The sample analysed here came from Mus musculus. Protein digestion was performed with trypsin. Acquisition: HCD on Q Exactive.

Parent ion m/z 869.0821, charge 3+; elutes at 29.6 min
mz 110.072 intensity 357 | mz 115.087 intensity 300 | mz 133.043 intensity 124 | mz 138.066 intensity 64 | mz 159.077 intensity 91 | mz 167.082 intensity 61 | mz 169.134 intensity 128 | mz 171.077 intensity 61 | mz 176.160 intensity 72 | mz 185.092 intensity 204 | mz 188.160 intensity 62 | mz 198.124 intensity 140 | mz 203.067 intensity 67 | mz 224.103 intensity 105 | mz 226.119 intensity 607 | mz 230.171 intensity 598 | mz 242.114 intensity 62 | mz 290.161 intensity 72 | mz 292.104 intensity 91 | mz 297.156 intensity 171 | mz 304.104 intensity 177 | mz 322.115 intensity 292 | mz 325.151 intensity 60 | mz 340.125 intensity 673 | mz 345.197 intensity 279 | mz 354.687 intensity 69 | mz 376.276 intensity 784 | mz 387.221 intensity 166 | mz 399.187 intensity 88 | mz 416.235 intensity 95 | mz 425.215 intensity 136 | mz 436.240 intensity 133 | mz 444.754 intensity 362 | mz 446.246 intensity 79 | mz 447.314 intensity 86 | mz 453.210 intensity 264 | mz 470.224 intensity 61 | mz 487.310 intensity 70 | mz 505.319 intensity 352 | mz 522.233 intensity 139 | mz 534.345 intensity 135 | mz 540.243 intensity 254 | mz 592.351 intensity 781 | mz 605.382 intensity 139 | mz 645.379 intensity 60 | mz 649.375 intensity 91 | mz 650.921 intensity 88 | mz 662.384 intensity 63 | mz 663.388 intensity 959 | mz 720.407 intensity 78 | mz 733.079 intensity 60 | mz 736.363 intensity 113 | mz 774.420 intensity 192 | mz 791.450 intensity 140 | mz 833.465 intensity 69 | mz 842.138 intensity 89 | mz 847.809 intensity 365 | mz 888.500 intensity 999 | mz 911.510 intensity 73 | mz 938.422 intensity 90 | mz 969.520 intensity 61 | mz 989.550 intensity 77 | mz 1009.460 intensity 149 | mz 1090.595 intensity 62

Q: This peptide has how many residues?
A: 23 residues.

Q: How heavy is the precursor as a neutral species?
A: 2604.224 Da. Working: subtract the proton mass 1.00728 from the m/z, then multiply by 3.

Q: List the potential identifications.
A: DSHISPVSDAC[Carbamidomethyl]STGTTTPQASEK[TMT6plex]
Confidence: 99%

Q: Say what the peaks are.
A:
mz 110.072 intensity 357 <imm. H> | mz 115.087 intensity 300 <?> | mz 133.043 intensity 124 <imm. C(cam)> | mz 138.066 intensity 64 <?> | mz 159.077 intensity 91 <internal-TG> | mz 167.082 intensity 61 <internal-SP-H2O> | mz 169.134 intensity 128 <?> | mz 171.077 intensity 61 <?> | mz 176.160 intensity 72 <?> | mz 185.092 intensity 204 <internal-SP> | mz 188.160 intensity 62 <?> | mz 198.124 intensity 140 <internal-PQ-CO> | mz 203.067 intensity 67 <b2> | mz 224.103 intensity 105 <?> | mz 226.119 intensity 607 <internal-PQ> | mz 230.171 intensity 598 <intact tag> | mz 242.114 intensity 62 <?> | mz 290.161 intensity 72 <?> | mz 292.104 intensity 91 <?> | mz 297.156 intensity 171 <internal-PQA> | mz 304.104 intensity 177 <?> | mz 322.115 intensity 292 <b3-H2O> | mz 325.151 intensity 60 <?> | mz 340.125 intensity 673 <b3> | mz 345.197 intensity 279 <?> | mz 354.687 intensity 69 <?> | mz 376.276 intensity 784 <y1> | mz 387.221 intensity 166 <y5-H2O 2+> | mz 399.187 intensity 88 <internal-PVSD> | mz 416.235 intensity 95 <?> | mz 425.215 intensity 136 <a4> | mz 436.240 intensity 133 <y6-NH3 2+> | mz 444.754 intensity 362 <y6 2+> | mz 446.246 intensity 79 <?> | mz 447.314 intensity 86 <?> | mz 453.210 intensity 264 <b4> | mz 470.224 intensity 61 <internal-PVSDA> | mz 487.310 intensity 70 <y2-H2O> | mz 505.319 intensity 352 <y2> | mz 522.233 intensity 139 <b5-H2O> | mz 534.345 intensity 135 <?> | mz 540.243 intensity 254 <b5> | mz 592.351 intensity 781 <y3> | mz 605.382 intensity 139 <?> | mz 645.379 intensity 60 <y4-H2O> | mz 649.375 intensity 91 <?> | mz 650.921 intensity 88 <?> | mz 662.384 intensity 63 <?> | mz 663.388 intensity 959 <y4> | mz 720.407 intensity 78 <?> | mz 733.079 intensity 60 <?> | mz 736.363 intensity 113 <b7> | mz 774.420 intensity 192 <y5-NH3> | mz 791.450 intensity 140 <y5> | mz 833.465 intensity 69 <?> | mz 842.138 intensity 89 <?> | mz 847.809 intensity 365 <?> | mz 888.500 intensity 999 <y6> | mz 911.510 intensity 73 <?> | mz 938.422 intensity 90 <b9> | mz 969.520 intensity 61 <?> | mz 989.550 intensity 77 <y7> | mz 1009.460 intensity 149 <b10> | mz 1090.595 intensity 62 <y8>

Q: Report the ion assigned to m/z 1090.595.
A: m/z 1090.595 is due to y8, that is, the last 8 residues (TTPQASEK), charge 1+.

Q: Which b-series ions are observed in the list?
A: b2, b3, b4, b5, b7, b9 and b10.

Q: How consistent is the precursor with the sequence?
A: The calculated m/z comes out at 869.0798, for an error of +2.6 ppm.

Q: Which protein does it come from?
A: Nascent polypeptide-associated complex subunit alpha, muscle-specific form (Naca, P70670), residues 1753 to 1775.